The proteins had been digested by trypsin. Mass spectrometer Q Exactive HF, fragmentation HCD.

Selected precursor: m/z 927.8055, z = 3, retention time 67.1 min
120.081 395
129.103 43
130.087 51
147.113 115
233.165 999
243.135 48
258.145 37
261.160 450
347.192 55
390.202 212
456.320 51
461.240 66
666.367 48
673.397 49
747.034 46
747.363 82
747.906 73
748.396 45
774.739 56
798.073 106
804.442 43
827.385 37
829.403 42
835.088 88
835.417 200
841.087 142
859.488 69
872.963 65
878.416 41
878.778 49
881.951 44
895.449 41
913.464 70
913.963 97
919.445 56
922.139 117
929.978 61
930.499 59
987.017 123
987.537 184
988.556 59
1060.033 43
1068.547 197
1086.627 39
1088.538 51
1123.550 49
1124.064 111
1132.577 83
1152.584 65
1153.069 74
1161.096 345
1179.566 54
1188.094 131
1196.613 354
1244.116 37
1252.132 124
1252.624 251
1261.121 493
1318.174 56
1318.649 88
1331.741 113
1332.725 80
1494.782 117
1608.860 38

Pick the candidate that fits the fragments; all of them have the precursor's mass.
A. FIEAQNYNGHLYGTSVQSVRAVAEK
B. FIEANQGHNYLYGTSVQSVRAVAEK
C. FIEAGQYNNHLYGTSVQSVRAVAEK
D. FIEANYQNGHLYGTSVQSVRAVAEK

C; FIEAGQYNNHLYGTSVQSVRAVAEK.

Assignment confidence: 0.99
Peak identities:
mz,ion
233.165,a2
1261.121,y23^2
261.160,b2
120.081,imm(F)
1196.613,y22^2
1161.096,y21^2
1252.624,y23-NH3^2
390.202,b3
1068.547,y19^2
841.087,y23^3
1188.094,y22-NH3^2
1252.132,y23-H2O^2
987.017,y18^2
1494.782,y14
922.139,prec-NH3^3
147.113,y1
1331.741,y13
1124.064,b20-H2O^2
798.073,y22^3
1132.577,y20^2
747.906,y14^2
859.488,y8
461.240,b4
872.963,y16^2
1152.584,y21-NH3^2
929.978,y17^2
1318.174,b24^2
347.192,y3
130.087,y1-NH3
673.397,y6
1123.550,y20-H2O^2
878.778,y24^3
243.135,IE internal
666.367,y13^2
129.103,y1-H2O
1060.033,y19-NH3^2
804.442,y15^2
1086.627,y10
258.145,y2-H2O